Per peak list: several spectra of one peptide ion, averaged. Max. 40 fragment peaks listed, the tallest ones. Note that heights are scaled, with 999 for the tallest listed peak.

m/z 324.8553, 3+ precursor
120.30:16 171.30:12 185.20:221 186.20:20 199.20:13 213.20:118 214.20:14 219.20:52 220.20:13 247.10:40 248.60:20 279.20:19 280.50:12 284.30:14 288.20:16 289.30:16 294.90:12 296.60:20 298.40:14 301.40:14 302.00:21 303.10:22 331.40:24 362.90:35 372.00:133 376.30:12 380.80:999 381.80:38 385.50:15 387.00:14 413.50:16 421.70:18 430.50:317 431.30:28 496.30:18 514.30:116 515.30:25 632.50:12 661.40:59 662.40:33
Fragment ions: 514.30 (y4), 661.40 (y5), 331.40 (y5++), 380.80 (y6++), 430.50 (y7++), 213.20 (b2), 372.00 (y6-H2O++), 185.20 (a2), 515.30 (y4 M+1), 662.40 (y5 M+1)
Leading candidate: LVVFTEHK [confident, 99%]
Calculated mass: 971.5440 Da
Explained intensity: 78%
Protein match: Protein HGH1 homolog (hgh1, Q10498)
Protein positions: 195-202
Order not fixed by the main ion series: T5-K8

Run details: Sample organism: Schizosaccharomyces pombe. Precursor fragmentation: CID. Low-resolution MS/MS; allow 0.5 m/z on fragment masses.